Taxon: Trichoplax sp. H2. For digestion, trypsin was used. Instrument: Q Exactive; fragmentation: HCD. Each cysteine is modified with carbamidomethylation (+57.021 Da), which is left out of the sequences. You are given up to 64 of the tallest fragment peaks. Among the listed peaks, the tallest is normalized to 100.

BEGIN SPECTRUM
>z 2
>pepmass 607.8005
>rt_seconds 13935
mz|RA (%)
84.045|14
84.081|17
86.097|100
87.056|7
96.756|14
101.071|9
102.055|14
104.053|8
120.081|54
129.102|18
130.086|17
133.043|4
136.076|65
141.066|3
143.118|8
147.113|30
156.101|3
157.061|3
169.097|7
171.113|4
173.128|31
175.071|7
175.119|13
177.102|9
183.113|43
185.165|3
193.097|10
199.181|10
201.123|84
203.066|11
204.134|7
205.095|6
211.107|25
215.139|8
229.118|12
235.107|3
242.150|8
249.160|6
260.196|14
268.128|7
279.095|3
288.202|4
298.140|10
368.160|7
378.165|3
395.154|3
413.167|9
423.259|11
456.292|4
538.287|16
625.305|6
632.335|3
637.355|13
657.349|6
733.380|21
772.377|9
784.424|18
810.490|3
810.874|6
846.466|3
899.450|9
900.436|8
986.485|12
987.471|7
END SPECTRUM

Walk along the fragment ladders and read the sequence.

With m/z 607.8005 and charge 2+, the precursor has a neutral mass of 1213.586 Da.

y ladder as read from the C-terminus, with water plus a proton (19.018) as the base:
y1 147.113: +128.095 = K
y2 260.196: +113.083 = L/I
y3 423.259: +163.063 = Y
y4 538.287: +115.028 = D
y5 637.355: +99.068 = V
y6 784.424: +147.069 = F
y7 899.450: +115.026 = D
y8 986.485: +87.035 = S
End of the y ladder to MH+: 228.11 = possibly D + L/I, or E + V, or M + P

From these steps alone: (228.11 Da)SDFVDYLK. Any L could be I.

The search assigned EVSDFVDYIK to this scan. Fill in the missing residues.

EV accounts for the 228.11 gap (calc. 228.111).
Its calculated mass is 1213.587 Da, and the precursor gives 1213.586.

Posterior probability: 99%
Fragment matches:
147.113	y_1
260.196	y_2
423.259	y_3
538.287	y_4
637.355	y_5
784.424	y_6
899.450	y_7
986.485	y_8
229.118	b_2
129.102	y_1-H2O
130.086	y_1-NH3
211.107	b_2-H2O
298.140	b_3-H2O
413.167	b_4-H2O
102.055	a_1
201.123	a_2
175.071	internal SD-CO
203.066	internal SD
279.095	internal DY
378.165	internal VDY
84.045	imm. E-H2O
84.081	imm. K-NH3
86.097	imm. L/I
120.081	imm. F
136.076	imm. Y